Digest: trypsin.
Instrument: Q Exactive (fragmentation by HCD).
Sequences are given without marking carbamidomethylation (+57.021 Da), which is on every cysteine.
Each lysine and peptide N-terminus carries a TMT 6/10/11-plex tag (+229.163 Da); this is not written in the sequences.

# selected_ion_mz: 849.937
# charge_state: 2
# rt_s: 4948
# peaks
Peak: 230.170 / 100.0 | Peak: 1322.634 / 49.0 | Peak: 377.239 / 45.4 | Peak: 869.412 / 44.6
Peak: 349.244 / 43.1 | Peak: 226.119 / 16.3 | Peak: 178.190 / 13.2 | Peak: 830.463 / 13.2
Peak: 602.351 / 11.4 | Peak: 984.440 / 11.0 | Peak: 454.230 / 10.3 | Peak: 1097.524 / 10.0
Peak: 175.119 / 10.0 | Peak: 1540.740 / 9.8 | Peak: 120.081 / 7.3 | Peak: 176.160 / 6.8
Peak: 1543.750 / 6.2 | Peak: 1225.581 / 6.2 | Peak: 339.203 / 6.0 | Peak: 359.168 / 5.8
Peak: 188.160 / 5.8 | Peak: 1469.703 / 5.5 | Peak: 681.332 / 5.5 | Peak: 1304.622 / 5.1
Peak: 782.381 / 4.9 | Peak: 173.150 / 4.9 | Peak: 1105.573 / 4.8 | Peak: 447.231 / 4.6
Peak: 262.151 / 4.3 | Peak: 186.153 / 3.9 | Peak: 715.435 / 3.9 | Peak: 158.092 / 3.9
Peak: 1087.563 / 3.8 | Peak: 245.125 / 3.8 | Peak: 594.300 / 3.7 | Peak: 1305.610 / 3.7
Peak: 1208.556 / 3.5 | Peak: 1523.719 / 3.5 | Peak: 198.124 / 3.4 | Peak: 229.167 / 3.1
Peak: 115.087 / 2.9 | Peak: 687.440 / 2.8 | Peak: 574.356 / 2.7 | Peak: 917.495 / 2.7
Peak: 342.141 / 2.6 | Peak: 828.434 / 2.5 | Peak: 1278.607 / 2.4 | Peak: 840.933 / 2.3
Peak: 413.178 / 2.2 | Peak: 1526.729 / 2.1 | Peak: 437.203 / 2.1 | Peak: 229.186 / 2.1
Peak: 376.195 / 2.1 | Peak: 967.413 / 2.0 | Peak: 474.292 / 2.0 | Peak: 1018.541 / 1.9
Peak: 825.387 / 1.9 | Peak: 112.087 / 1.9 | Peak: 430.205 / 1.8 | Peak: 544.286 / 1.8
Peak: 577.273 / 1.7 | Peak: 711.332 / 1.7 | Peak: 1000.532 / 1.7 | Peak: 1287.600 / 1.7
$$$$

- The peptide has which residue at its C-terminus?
  Arginine, written R.

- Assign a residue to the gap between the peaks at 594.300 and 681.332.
  The observed gap, 87.032, agrees with the residue mass of serine (S), 87.032.

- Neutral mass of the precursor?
  With 1.00728 as the proton mass, (m/z − 1.00728) × 2 = 1697.859 Da.

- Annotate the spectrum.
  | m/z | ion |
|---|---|
| 175.12 | y1 +R |
| 262.15 | y2 +S |
| 376.20 | y3 +N |
| 447.23 | y4 +A |
| 594.30 | y5 +F |
| 681.33 | y6 +S |
| 782.38 | y7 +T |
| 869.41 | y8 +S |
| 984.44 | y9 +D |
| 1097.52 | y10 +L |
| 1225.58 | y11 +Q |
| 1322.63 | y12 +P |
| 377.24 | b1 +F |
| 474.29 | b2 +P |
| 602.35 | b3 +Q |
| 715.44 | b4 +L |
| 830.46 | b5 +D |
| 917.50 | b6 +S |
| 1018.54 | b7 +T |
| 1105.57 | b8 +S |
| 158.09 | y1-17 |
| 245.13 | y2-17 |
| 359.17 | y3-17 |
| 430.21 | y4-17 |
| 577.27 | y5-17 |
| 967.41 | y9-17 |
| 1208.56 | y11-17 |
| 1304.62 | y12-18 |
| 1305.61 | y12-17 |
| 1000.53 | b7-18 |
| 1087.56 | b8-18 |
| 349.24 | a1 |
| 574.36 | a3 |
| 687.44 | a4 |
| 840.93 | parent-18^2+ |
| 198.12 | internal PQ-28 |
| 226.12 | internal PQ |
| 339.20 | internal PQL |
| 454.23 | internal PQLD |
| 112.09 | imm(R-17) |
| 120.08 | imm(F) |
| 230.17 | tag ion |

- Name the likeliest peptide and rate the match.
  FPQLDSTSFANSR (99%)